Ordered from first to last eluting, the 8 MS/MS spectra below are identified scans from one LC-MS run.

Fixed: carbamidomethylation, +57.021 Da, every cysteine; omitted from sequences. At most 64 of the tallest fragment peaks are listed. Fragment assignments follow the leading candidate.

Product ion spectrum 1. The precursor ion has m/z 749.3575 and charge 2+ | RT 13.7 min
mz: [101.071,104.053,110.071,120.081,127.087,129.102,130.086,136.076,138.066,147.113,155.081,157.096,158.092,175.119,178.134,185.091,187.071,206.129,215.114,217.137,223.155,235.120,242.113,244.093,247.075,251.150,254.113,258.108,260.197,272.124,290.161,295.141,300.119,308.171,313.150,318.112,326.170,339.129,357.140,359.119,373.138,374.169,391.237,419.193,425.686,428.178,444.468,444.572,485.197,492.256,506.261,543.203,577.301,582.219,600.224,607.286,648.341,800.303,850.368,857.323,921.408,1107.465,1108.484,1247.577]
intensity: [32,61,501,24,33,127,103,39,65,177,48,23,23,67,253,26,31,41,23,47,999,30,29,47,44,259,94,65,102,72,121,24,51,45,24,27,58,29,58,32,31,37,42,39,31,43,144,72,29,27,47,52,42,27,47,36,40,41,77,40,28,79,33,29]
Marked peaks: 147.113 is y1 +K, 260.197 is y2 +L, 391.237 is y3 +M, 506.261 is y4 +D, 577.301 is y5 +A, 648.341 is y6 +A, 251.150 is b2 +HI, 308.171 is b3 +G, 492.256 is b5 +PS, 607.286 is b6 +D, 850.368 is b8 +QD, 425.686 is b8++, 921.408 is b9 +A, 1107.465 is b11 +AD, 129.102 is y1-H2O, 130.086 is y1-NH3, 290.161 is b3-H2O, 223.155 is a2, 127.087 is int(GP-CO), 155.081 is int(GP), 157.096 is int(PS-CO), 185.091 is int(PS), 187.071 is int(DA), 242.113 is int(GPS), 244.093 is int(DQ), 247.075 is int(DM), 258.108 is int(DAA), 300.119 is int(PSD), 318.112 is int(ADM), 357.140 is int(GPSD), 359.119 is int(DQD), 373.138 is int(DAAD), 428.178 is int(PSDQ), 543.203 is int(PSDQD), 101.071 is Q immonium, 104.053 is M immonium, 110.071 is H immonium
Assignment: HIGPSDQDAADMLK
Estimated confidence: secure, 99%
Chemical formula: C62H100N18O23S | Calculated mass: 1496.6929 Da | Share of listed intensity explained: 71% | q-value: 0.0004 | Neutral mass: 1496.700 Da

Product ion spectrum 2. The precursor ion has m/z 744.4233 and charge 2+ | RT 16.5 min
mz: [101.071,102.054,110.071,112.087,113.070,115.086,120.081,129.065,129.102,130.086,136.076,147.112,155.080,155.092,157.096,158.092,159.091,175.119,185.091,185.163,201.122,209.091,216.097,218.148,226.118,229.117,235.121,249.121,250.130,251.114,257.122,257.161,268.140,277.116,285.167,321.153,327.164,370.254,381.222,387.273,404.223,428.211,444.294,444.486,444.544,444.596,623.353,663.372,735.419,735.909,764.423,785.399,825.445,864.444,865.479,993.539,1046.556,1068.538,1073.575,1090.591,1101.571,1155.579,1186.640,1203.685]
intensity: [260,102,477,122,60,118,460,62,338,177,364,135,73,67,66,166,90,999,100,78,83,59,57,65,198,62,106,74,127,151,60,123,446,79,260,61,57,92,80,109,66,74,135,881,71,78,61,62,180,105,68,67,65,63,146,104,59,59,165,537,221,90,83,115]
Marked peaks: 175.119 is y1 +R, 387.273 is y3 +IV, 663.372 is y5 +FE, 764.423 is y6 +T, 865.479 is y7 +T, 993.539 is y8 +Q, 1090.591 is y9 +P, 1203.685 is y10 +L, 285.167 is b2 +QR, 623.353 is b5 +LPQ, 825.445 is b7 +TT, 1101.571 is b9 +FE, 158.092 is y1-NH3, 257.161 is y2-NH3, 1073.575 is y9-NH3, 1186.640 is y10-NH3, 268.140 is b2-NH3, 381.222 is b3-NH3, 404.223 is b7-H2O++, 101.071 is a1, 370.254 is a3, 735.419 is prec-H2O++, 735.909 is prec-NH3++, 226.118 is int(PQ), 327.164 is int(PQT), 428.211 is int(PQTT), 102.054 is E immonium, 112.087 is R-NH3 immonium, 120.081 is F immonium
Assignment: QRLPQTTFEIVR
Estimated confidence: secure, 99%
Chemical formula: C66H110N20O19 | Calculated mass: 1486.8256 Da | Share of listed intensity explained: 54% | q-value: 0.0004 | Neutral mass: 1486.832 Da

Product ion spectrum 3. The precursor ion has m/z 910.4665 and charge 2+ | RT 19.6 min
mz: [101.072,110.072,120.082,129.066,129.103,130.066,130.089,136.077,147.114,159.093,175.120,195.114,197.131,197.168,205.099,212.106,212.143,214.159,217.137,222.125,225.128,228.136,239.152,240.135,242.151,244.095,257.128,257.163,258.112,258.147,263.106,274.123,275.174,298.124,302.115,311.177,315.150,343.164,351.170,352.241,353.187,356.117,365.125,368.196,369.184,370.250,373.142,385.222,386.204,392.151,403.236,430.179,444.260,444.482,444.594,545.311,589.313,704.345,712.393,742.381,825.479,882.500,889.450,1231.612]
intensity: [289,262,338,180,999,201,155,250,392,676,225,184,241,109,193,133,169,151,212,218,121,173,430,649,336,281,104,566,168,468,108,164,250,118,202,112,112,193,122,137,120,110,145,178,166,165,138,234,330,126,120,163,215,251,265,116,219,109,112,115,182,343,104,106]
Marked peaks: 147.114 is y1 +K, 275.174 is y2 +Q, 403.236 is y3 +Q, 589.313 is y4 +W, 704.345 is y5 +D, 257.163 is b2 +KQ, 370.250 is b3 +L, 742.381 is b6 +QED, 889.450 is b7 +F, 1231.612 is b10 +VQD, 129.103 is y1-H2O, 130.089 is y1-NH3, 258.147 is y2-NH3, 385.222 is y3-H2O, 386.204 is y3-NH3, 239.152 is b2-H2O, 240.135 is b2-NH3, 352.241 is b3-H2O, 343.164 is int(VQD), 373.142 is int(QED), 392.151 is int(EDF), 430.179 is int(QDW), 101.072 is Q immonium, 120.082 is F immonium, 159.093 is W immonium
Assignment: KQLQEDFVQDWQQK
Estimated confidence: secure, 99%
Chemical formula: C81H122N22O26 | Calculated mass: 1818.8901 Da | Share of listed intensity explained: 51% | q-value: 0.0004 | Protein match: Tegument antigen (CSKR_108225, A0A8T1MSG8) | Neutral mass: 1818.918 Da

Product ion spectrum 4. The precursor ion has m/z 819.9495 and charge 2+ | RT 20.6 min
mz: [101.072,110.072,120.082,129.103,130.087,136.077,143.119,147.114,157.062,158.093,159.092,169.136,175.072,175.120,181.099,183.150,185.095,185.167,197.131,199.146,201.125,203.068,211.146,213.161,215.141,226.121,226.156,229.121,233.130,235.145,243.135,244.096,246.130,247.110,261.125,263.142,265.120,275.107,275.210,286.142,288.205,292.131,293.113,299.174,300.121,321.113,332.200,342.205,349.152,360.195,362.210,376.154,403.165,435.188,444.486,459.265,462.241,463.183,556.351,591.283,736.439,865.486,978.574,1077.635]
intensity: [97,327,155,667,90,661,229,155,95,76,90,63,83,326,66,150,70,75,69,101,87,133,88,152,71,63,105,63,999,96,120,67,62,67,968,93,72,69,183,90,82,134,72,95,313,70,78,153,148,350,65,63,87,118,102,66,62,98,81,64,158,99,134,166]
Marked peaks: 147.114 is y1 +K, 275.210 is y2 +K, 736.439 is y6, 865.486 is y7 +E, 978.574 is y8 +I, 1077.635 is y9 +V, 203.068 is b2 +SD, 300.121 is b3 +P, 463.183 is b4 +Y, 129.103 is y1-H2O, 130.087 is y1-NH3, 556.351 is y5-NH3, 175.072 is a2, 435.188 is a4, 299.174 is int(QGL), 342.205 is int(VIE), 349.152 is int(YQG), 360.195 is int(PYV), 362.210 is int(YVV), 376.154 is int(DPY), 459.265 is int(PYVV), 462.241 is int(YQGL), 101.072 is Q immonium, 136.077 is Y immonium
Assignment: SDPYVVIEYQGLKK
Estimated confidence: secure, 99%
Chemical formula: C76H119N17O23 | Calculated mass: 1637.8665 Da | Share of listed intensity explained: 42% | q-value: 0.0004 | Protein match: Myoferlin (CSKR_201251, A0A8T1MNR8) | Neutral mass: 1637.884 Da

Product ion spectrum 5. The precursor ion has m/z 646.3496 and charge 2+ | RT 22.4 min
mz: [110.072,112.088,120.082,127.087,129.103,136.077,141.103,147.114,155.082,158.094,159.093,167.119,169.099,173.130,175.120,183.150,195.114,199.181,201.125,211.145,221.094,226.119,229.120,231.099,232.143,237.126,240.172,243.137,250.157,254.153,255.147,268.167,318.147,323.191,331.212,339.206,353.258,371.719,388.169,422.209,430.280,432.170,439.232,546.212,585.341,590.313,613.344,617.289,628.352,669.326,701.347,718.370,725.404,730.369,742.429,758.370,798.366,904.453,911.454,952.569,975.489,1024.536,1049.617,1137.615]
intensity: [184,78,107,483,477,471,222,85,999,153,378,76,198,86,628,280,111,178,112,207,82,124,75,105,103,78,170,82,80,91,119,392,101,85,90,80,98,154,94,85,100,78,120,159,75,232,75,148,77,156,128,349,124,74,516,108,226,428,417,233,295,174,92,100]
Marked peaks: 175.120 is y1 +R, 439.232 is y3 +TY, 669.326 is y5 +TE, 798.366 is y6 +E, 911.454 is y7 +L, 1024.536 is y8 +L, 1137.615 is y9 +L, 155.082 is b2 +GP, 268.167 is b3 +L, 158.094 is y1-NH3, 422.209 is y3-NH3, 250.157 is b3-H2O, 127.087 is a2, 240.172 is a3, 112.088 is R-NH3 immonium, 136.077 is Y immonium
Assignment: GPLLLETETYR
Estimated confidence: secure, 99%
Chemical formula: C58H94N14O19 | Calculated mass: 1290.6820 Da | Share of listed intensity explained: 39% | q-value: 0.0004 | Neutral mass: 1290.685 Da
Likely also present: YGPAWQCVVGR, 2+, precursor 646.82. Ions: 221.094 is b2, 232.143 is y2, 318.147 is b3, 331.212 is y3, 430.280 is y4, 590.313 is y5, 718.370 is y6, 904.453 is y7, 975.489 is y8

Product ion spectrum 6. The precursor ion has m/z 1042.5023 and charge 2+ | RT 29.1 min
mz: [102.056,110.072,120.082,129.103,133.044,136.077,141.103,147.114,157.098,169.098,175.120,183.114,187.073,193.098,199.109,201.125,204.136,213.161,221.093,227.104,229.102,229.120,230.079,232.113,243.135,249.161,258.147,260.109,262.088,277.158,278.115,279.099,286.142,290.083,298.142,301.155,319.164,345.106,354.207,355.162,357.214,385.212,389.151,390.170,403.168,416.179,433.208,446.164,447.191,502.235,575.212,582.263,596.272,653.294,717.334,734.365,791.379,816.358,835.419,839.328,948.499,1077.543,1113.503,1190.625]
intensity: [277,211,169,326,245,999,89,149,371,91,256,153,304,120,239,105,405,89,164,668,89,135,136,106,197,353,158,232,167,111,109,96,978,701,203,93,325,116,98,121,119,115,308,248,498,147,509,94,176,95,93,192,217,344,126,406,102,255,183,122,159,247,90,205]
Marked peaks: 147.114 is y1 +K, 204.136 is y2 +G, 319.164 is y3 +D, 433.208 is y4 +N, 596.272 is y5 +Y, 653.294 is y6 +G, 816.358 is y7 +Y, 1113.503 is y10 +APE, 157.098 is b2 +VG, 286.142 is b3 +E, 385.212 is b4 +V, 301.155 is y3-H2O, 416.179 is y4-NH3, 129.103 is a2, 258.147 is a3, 357.214 is a4, 298.142 is int(APE), 389.151 is int(EVC), 390.170 is int(PEY), 403.168 is int(CEL), 447.191 is int(PEYG), 502.235 is int(VCEL), 102.056 is E immonium, 133.044 is C(cam) immonium, 136.077 is Y immonium
Assignment: VGEVCELIAAPEYGYNDGK
Estimated confidence: secure, 99%
Chemical formula: C91H138N22O32S | Calculated mass: 2082.9568 Da | Share of listed intensity explained: 51% | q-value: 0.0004 | Neutral mass: 2082.990 Da

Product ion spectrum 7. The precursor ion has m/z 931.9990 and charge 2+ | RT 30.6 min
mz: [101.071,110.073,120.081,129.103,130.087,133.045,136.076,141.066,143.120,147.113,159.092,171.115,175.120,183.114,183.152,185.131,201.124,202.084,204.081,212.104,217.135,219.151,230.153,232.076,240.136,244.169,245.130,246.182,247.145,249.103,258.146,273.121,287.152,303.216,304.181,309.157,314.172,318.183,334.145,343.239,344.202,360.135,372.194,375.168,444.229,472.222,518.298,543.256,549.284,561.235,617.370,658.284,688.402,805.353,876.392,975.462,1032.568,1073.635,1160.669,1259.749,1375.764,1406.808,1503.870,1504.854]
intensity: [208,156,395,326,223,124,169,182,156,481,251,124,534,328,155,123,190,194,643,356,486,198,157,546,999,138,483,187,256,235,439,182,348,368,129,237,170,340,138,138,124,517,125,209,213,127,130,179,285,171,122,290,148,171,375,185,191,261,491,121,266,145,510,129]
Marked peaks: 147.113 is y1 +K, 303.216 is y2 +R, 1073.635 is y10, 1160.669 is y11 +S, 1259.749 is y12 +V, 1406.808 is y13 +F, 1503.870 is y14 +P, 232.076 is b2 +CA, 360.135 is b3 +Q, 129.103 is y1-H2O, 130.087 is y1-NH3, 133.045 is a1, 204.081 is a2, 240.136 is int(GSI-H2O), 258.146 is int(GSI), 444.229 is int(AQPF), 101.071 is Q immonium, 120.081 is F immonium
Assignment: CAQPFVSGSILTALDRK
Estimated confidence: secure, 99%
Chemical formula: C81H135N23O25S | Calculated mass: 1861.9720 Da | Share of listed intensity explained: 41% | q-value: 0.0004 | Protein match: Four and a half LIM domains protein 3 (CLF_102163, G7Y7E2) | Neutral mass: 1861.983 Da

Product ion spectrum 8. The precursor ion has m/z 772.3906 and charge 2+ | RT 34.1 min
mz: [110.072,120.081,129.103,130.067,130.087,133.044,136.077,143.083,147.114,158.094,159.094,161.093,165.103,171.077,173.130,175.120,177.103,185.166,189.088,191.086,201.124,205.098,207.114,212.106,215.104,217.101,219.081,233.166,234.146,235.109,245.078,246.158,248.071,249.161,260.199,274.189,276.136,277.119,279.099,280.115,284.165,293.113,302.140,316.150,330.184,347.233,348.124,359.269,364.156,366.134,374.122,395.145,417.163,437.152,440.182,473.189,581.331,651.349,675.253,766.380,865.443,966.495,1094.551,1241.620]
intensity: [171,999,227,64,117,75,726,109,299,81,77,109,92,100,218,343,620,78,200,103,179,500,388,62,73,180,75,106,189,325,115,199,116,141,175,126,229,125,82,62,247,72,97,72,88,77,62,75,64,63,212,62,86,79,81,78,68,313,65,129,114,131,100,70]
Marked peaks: 147.114 is y1 +K, 260.199 is y2 +L, 359.269 is y3 +V, 235.109 is b2 +FS, 129.103 is y1-H2O, 130.087 is y1-NH3, 217.101 is b2-H2O, 330.184 is b3-H2O, 207.114 is a2, 374.122 is int(DEE), 417.163 is int(DSVD), 473.189 is int(VDEE), 120.081 is F immonium, 136.077 is Y immonium
Assignment: FSLYDSVDEEVLK
Estimated confidence: probable, 90%
Chemical formula: C70H106N14O25 | Calculated mass: 1542.7454 Da | Share of listed intensity explained: 37% | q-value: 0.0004 | Neutral mass: 1542.767 Da

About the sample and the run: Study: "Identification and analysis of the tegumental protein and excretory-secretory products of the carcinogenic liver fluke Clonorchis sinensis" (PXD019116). Species listed for the study: Rattus norvegicus and Clonorchis sinensis. Experimental condition: time: adult stage. Proteolysis: trypsin. Spectra were acquired on LTQ Orbitrap Elite.